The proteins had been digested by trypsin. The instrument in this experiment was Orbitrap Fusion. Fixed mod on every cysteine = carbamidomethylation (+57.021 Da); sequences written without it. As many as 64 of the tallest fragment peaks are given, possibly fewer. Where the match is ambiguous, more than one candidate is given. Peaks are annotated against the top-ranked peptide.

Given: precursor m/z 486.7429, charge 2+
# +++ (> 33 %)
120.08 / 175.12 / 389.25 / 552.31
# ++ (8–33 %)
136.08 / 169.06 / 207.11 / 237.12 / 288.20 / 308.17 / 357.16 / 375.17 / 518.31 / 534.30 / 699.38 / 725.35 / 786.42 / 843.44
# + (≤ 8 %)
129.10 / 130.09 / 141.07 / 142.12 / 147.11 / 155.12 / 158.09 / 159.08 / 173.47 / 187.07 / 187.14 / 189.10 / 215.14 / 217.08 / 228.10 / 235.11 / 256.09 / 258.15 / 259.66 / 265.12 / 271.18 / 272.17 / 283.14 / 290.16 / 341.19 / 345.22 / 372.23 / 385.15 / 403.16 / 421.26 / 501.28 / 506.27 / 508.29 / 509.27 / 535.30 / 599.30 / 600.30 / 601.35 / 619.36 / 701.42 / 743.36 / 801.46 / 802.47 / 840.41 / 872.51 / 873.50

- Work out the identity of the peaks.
  175.12 y1 +R | 288.20 y2 +L | 389.25 y3 +T | 552.31 y4 +Y | 699.38 y5 +F | 786.42 y6 +S | 843.44 y7 +G | 187.07 b2 +EG | 158.09 y1-NH3 | 271.18 y2-NH3 | 372.23 y3-NH3 | 534.30 y4-H2O | 341.19 y5-H2O++ | 169.06 b2-H2O | 256.09 b3-H2O | 403.16 b4-H2O | 159.08 a2 | 187.14 internal TL-CO | 207.11 internal SF-CO | 215.14 internal TL | 235.11 internal SF | 237.12 internal YT-CO | 265.12 internal YT | 120.08 F immonium | 136.08 Y immonium

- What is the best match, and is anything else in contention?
  EGSFYTLR, 0.99

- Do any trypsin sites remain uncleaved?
  It has none.

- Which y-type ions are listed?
  y1, y2, y3, y4, y5, y6 and y7.

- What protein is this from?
  UDP-glucuronosyltransferase 1A1 (Ugt1a1, Q63886), residues 72 to 79 (other genes whose proteins hold it: 1).